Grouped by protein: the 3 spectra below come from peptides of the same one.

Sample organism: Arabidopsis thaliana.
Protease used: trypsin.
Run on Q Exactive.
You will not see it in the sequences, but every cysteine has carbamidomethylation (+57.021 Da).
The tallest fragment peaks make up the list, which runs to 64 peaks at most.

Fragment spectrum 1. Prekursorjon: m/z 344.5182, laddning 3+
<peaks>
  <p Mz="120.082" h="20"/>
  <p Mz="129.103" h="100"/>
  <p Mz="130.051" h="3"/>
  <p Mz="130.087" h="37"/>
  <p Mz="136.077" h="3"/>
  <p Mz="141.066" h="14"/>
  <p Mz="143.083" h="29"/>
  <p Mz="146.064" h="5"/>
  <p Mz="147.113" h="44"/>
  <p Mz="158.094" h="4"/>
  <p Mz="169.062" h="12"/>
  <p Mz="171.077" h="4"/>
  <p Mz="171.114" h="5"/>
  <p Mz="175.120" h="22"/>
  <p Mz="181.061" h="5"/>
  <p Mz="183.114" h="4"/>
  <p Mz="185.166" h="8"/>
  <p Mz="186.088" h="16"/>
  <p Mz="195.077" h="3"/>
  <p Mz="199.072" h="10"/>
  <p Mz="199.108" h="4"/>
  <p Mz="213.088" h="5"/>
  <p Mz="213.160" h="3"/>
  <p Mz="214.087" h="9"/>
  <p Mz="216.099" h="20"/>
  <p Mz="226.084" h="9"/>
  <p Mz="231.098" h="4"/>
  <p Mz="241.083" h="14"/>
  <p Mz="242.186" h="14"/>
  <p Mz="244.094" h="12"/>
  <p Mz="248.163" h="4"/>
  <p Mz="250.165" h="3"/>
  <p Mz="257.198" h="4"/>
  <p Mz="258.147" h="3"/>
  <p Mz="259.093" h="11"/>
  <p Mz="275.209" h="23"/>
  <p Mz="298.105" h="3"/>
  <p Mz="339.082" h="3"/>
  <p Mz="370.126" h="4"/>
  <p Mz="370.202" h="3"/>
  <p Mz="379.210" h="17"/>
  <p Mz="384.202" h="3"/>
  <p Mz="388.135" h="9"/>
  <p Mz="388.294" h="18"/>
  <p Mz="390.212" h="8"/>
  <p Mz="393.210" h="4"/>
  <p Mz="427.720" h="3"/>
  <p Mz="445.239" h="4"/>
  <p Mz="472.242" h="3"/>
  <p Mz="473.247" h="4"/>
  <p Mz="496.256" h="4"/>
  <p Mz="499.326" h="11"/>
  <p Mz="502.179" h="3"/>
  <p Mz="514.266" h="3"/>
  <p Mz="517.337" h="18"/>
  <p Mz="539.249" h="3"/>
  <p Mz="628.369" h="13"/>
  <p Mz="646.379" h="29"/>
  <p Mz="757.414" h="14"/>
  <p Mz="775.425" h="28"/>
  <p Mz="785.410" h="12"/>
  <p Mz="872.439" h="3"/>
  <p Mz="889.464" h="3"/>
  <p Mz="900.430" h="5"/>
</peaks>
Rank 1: AANEEELKK
Conf.: 99%
Assignments: 147.113 y1, 275.209 y2, 388.294 y3, 517.337 y4, 646.379 y5, 775.425 y6, 889.464 y7, 445.239 y7++, 143.083 b2, 129.103 y1-H2O, 130.087 y1-NH3, 257.198 y2-H2O, 499.326 y4-H2O, 250.165 y4-H2O++, 628.369 y5-H2O, 757.414 y6-H2O, 379.210 y6-H2O++, 872.439 y7-NH3, 472.242 y8-NH3++, 158.094 int AN-CO, 186.088 int AN, 216.099 int NE-CO, 226.084 int NE-H2O, 231.098 int EE-CO, 241.083 int EE-H2O, 242.186 int LK, 244.094 int NE, 259.093 int EE, 370.126 int EEE-H2O, 388.135 int EEE, 502.179 int NEEE

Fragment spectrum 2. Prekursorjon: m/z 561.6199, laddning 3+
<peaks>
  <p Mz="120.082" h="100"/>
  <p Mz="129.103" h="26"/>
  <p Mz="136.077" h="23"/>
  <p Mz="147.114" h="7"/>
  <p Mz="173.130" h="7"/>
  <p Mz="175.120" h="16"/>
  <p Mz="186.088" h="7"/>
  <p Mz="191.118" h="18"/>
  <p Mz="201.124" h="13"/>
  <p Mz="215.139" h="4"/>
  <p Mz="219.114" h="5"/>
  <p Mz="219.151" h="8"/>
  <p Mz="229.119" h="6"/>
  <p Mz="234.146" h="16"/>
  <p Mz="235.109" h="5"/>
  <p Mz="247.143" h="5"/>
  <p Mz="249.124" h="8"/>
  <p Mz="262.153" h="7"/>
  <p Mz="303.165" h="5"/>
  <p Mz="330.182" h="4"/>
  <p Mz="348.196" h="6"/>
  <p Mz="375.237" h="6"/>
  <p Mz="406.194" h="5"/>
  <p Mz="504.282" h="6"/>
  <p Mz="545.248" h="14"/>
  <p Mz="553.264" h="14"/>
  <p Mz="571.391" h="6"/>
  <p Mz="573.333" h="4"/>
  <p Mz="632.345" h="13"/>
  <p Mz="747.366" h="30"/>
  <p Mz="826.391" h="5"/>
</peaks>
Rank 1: AFGVSVDFIDQELSR
Conf.: 99%
Assignments: 175.120 y1, 262.153 y2, 375.237 y3, 504.282 y4, 632.345 y5, 747.366 y6, 219.114 b2, 553.264 y9-NH3++, 191.118 a2, 173.130 int LS-CO, 201.124 int LS, 229.119 int ID, 120.082 imm. F

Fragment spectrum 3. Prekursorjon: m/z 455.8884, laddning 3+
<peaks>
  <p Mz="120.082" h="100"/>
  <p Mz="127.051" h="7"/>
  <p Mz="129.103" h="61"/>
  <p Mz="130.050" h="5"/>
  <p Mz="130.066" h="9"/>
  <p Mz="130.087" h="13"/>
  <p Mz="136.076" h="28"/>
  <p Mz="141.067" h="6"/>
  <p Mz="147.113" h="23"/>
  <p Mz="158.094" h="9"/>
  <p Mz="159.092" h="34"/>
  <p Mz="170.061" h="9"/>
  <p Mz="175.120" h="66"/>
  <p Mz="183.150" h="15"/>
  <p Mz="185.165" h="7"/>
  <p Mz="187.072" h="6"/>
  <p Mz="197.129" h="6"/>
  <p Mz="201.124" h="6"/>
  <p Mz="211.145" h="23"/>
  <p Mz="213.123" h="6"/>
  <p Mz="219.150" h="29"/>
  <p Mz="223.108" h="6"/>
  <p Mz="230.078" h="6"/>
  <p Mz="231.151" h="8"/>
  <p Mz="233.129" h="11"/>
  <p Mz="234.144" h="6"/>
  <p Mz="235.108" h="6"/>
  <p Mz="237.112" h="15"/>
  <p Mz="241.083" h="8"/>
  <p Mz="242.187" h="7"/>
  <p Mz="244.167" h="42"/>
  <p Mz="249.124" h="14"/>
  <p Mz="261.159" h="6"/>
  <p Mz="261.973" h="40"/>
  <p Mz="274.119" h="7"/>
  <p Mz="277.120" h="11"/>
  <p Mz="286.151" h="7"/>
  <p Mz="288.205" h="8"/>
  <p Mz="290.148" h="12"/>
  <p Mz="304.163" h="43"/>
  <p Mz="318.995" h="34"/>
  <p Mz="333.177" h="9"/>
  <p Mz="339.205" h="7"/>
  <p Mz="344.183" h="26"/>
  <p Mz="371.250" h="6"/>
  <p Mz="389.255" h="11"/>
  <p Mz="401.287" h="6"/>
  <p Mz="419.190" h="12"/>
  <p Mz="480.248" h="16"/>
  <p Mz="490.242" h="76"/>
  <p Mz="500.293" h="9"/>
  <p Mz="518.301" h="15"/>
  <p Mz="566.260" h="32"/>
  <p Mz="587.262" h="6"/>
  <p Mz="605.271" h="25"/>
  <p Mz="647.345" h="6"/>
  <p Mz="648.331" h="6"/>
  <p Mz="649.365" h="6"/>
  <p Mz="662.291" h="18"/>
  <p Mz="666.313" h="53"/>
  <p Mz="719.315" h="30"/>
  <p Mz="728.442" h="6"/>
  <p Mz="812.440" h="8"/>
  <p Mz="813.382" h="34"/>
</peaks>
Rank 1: KLFEEGGDWER
Conf.: 99%
Assignments: 175.120 y1, 304.163 y2, 490.242 y3, 605.271 y4, 662.291 y5, 719.315 y6, 242.187 b2, 389.255 b3, 518.301 b4, 647.345 b5, 158.094 y1-NH3, 286.151 y2-H2O, 237.112 y3-NH3++, 587.262 y4-H2O, 371.250 b3-H2O, 500.293 b4-H2O, 187.072 int EG, 230.078 int GGD, 249.124 int FE-CO, 261.159 int LF, 277.120 int FE, 120.082 imm. F, 159.092 imm. W

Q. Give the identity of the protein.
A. 26S proteasome non-ATPase regulatory subunit 6 homolog (RPN7, Q93Y35).

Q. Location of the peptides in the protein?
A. AANEEELKK (73-81), KLFEEGGDWER (164-174), AFGVSVDFIDQELSR (320-334).

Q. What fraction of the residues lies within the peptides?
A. 9%, that is 35 of 387 residues.